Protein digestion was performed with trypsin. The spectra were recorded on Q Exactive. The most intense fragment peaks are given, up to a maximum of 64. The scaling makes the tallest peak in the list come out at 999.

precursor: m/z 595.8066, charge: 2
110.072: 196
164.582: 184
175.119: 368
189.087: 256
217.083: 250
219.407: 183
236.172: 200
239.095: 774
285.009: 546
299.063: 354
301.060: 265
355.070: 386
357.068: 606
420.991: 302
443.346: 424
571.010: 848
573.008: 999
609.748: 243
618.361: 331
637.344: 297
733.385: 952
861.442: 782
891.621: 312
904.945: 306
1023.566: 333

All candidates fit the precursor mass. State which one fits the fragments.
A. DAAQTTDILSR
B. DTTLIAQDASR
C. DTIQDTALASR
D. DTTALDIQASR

C

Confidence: almost certain
What each peak is: {"y1": 175.119, "y6": 618.361, "y7": 733.385, "y8": 861.442, "b2": 217.083, "a2": 189.087}